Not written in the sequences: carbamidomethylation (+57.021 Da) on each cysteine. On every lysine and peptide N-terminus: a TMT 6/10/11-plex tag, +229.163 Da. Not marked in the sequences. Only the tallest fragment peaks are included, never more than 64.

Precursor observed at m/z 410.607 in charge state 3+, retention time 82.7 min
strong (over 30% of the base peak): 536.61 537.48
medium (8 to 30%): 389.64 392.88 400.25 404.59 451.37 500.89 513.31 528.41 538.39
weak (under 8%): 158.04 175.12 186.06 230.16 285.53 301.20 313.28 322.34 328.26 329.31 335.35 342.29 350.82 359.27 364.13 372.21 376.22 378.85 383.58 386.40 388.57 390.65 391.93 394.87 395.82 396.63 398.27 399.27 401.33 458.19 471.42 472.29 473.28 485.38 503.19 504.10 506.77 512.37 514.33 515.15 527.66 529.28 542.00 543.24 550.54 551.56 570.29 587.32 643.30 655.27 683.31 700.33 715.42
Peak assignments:
175.12 → y1 +R
359.27 → y4++ +GQK
451.37 → y6++ +AI
329.31 → b1 +V
400.25 → b2 +A
513.31 → b3 +I
570.29 → b4 +G
528.41 → b6++ +QK
404.59 → prec-H2O+++
Putative IDs: {"VAIGQKR": "95%"}
Calculated mass: 1228.8021 Da | Explained intensity: 23% | Backbone bonds with an ion: 5 of 6 | Precursor neutral mass: 1228.799 Da | Order taken from the database: Q5-K6

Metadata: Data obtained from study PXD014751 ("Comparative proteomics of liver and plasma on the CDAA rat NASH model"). The origin of the sample is Rattus norvegicus. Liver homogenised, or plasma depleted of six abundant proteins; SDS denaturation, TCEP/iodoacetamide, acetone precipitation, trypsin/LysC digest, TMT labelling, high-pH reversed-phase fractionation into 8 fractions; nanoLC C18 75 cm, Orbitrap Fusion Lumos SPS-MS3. The sample: strain: Han Wistar (RjHan:WI); time: 12 weeks on diet; diet: CDAA and CSAA animals mixed in one TMT plex. Digestion enzyme: trypsin. Mass spectrometer Orbitrap Fusion Lumos, fragmentation CID. The fragment scans are low resolution (about ±0.5 m/z).